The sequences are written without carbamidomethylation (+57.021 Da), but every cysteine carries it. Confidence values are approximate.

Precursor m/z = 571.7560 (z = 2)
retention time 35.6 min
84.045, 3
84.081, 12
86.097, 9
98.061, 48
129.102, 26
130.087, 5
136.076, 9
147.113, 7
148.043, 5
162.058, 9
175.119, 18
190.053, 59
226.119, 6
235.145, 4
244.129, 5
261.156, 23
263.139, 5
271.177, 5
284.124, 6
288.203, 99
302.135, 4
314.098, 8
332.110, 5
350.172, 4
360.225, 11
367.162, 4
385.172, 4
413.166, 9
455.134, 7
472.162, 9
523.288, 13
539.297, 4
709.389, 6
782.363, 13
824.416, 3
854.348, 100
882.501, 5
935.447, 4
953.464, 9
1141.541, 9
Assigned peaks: 147.113 -> y1, 261.156 -> y2, 360.225 -> y3, 523.288 -> y4, 709.389 -> y6, 824.416 -> y7, 953.464 -> y8, 190.053 -> b1, 129.102 -> y1-H2O, 130.087 -> y1-NH3, 244.129 -> y2-NH3, 935.447 -> y8-H2O, 162.058 -> a1, 284.124 -> internal DSV-H2O, 302.135 -> internal DSV, 314.098 -> internal EDS-H2O, 332.110 -> internal EDS, 350.172 -> internal SVY, 84.045 -> imm(E-H2O), 84.081 -> imm(K-NH3), 136.076 -> imm(Y)
Proposed peptide: [Acetyl]-M[Oxidation]EDSVYVNK
Est. probability: 0.99
Modified residues: acetylation on the N-terminus and oxidation on M1; Precursor error: +1.1 ppm; Matched intensity: 39%; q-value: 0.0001; From protein: ATP synthase F(0) complex subunit e, mitochondrial (G4VJN6); Neutral mass: 1141.497 Da

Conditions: The sample originates from Schistosoma mansoni. The sample: material: esophageal fragment; time: adult, 45 days after mouse infection. Proteins were digested with trypsin.